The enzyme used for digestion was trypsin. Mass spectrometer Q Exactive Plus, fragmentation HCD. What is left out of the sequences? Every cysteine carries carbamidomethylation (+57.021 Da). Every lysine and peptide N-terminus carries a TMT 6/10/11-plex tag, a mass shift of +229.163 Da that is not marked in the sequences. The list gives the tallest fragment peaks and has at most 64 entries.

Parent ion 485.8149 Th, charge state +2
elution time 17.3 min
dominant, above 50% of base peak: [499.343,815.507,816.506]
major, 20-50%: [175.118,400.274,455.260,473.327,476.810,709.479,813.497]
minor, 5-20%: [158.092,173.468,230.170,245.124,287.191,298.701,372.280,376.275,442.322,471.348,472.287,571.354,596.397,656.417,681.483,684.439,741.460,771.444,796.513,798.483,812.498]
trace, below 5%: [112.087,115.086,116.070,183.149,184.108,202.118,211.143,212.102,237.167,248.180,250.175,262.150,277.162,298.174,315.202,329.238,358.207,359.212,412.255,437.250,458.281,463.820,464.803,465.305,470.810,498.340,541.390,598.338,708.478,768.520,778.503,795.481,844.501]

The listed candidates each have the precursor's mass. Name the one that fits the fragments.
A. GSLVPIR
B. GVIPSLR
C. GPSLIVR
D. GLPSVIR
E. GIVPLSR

Result: E, GIVPLSR.

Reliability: 99%
Assignments:
112.087 → immonium R-NH3
158.092 → y1-NH3
175.118 → y1
183.149 → internal PL-CO
211.143 → internal PL
230.170 → intact tag
245.124 → y2-NH3
262.150 → y2
287.191 → b1
298.174 → internal PLS
358.207 → y3-NH3
372.280 → a2
400.274 → b2
455.260 → y4-NH3
471.348 → a3
472.287 → y4
476.810 → precursor-H2O++
499.343 → b3
571.354 → y5
596.397 → b4
681.483 → a5
684.439 → y6
709.479 → b5
768.520 → a6
778.503 → b6-H2O
796.513 → b6